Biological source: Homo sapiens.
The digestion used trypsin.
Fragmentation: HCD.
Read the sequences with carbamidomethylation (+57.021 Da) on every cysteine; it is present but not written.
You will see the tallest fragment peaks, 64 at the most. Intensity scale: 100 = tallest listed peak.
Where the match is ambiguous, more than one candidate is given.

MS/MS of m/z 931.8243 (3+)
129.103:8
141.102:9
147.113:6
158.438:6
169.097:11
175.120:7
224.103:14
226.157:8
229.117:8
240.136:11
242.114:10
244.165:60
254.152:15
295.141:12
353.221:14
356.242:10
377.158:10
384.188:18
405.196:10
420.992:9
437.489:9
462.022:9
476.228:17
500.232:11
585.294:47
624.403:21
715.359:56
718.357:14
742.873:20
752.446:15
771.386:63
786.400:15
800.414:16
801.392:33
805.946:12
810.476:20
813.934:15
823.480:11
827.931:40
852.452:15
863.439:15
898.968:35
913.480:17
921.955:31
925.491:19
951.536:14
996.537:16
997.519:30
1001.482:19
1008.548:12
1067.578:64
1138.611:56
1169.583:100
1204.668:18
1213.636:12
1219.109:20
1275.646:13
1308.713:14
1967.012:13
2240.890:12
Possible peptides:
- RKAPAVEAGAGSSSSQGLAAADGEGPLLPK as its M+1 isotope - 90%
Formula: C118H198N36O42
Calculated monoisotopic mass: 2791.4464 Da
Backbone bonds with an ion: 15 of 29
Taxon: Homo sapiens
Peak identities:
129.103: y1-H2O
141.102: int(AP-CO)
147.113: y1
169.097: int(AP)
229.117: int(VE)
240.136: int(APA)
244.165: y2
254.152: b5-NH3²⁺
356.242: b3
624.403: y6
742.873: b16²⁺
752.446: b7
771.386: b17²⁺
810.476: y8
823.480: b8
827.931: b18²⁺
863.439: b19²⁺
898.968: b20²⁺
925.491: y9
951.536: b10
996.537: y10
1008.548: b11
1067.578: y11
1138.611: y12
1219.109: y27²⁺
1308.713: y14